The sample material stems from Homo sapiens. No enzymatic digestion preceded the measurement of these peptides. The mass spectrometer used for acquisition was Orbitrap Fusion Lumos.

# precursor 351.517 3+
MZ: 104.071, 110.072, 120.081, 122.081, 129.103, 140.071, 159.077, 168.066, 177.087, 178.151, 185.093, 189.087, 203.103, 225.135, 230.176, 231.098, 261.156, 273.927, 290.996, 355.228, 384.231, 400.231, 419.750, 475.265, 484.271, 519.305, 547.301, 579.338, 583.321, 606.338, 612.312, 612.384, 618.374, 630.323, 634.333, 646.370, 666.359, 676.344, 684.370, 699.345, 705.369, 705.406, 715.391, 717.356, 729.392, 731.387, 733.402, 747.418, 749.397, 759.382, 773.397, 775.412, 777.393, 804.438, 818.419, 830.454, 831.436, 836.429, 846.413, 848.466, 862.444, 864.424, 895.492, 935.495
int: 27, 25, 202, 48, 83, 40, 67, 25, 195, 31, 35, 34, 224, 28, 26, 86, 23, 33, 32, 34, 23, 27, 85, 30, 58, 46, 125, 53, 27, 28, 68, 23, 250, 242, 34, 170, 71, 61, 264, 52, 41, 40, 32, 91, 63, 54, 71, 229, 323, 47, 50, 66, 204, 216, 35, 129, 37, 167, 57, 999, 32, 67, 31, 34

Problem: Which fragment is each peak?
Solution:
120.081	imm F
159.077	y2-H2O
177.087	y2
203.103	a2
231.098	b2
400.231	internal-KRD
547.301	internal-KRDF
612.312	b5-H2O
630.323	b5
676.344	y6-H2O
749.397	a6
759.382	b6-H2O
777.393	b6
804.438	y7-H2O

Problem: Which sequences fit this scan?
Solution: TEKRDFVSA - fairly confident, 95%

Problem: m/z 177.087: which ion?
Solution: The peak at m/z 177.087 belongs to y2, i.e. the last 2 residues (SA), charge 1+.